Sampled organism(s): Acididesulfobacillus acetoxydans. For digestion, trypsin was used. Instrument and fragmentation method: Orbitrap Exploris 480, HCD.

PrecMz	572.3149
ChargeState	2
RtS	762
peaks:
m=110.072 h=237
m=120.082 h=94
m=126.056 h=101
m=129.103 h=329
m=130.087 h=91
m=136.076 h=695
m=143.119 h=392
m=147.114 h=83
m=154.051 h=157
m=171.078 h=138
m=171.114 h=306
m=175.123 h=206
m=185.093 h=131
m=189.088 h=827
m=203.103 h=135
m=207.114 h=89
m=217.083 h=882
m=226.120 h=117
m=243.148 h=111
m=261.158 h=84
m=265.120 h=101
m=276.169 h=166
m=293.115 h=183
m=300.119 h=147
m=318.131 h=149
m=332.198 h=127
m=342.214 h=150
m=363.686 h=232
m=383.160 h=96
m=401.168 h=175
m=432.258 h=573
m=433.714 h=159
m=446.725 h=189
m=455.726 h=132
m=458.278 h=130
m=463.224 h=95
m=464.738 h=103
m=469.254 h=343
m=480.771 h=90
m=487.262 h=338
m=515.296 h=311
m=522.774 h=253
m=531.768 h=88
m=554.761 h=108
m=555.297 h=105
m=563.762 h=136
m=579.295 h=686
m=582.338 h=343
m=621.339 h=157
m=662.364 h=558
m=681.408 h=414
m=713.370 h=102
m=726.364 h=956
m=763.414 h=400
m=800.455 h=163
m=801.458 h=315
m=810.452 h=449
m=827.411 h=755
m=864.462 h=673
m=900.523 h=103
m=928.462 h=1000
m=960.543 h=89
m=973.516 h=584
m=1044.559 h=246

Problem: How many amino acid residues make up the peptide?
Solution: 11 amino acid residues.

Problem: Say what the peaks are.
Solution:
  147.114 y1
  261.158 y3
  332.198 y4
  469.254 y5
  582.338 y6
  681.408 y7
  810.452 y8
  973.516 y9
  487.262 y9++
  1044.559 y10
  522.774 y10++
  171.114 b2
  463.224 b4
  129.103 y1-H2O
  130.087 y1-NH3
  243.148 y3-H2O
  143.119 a2
  110.072 imm(H)
  136.076 imm(Y)

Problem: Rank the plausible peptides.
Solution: VAYEVLHAGGK (near certain)
Likely co-fragmented peptide: SETTFM[Oxidation]GVTR, charge 2, m/z 572.77; its peaks: b2 217.083, y2 276.169, b3 318.131, y4 432.258, y5 579.295, y6 726.364, y7 827.411, y8 928.462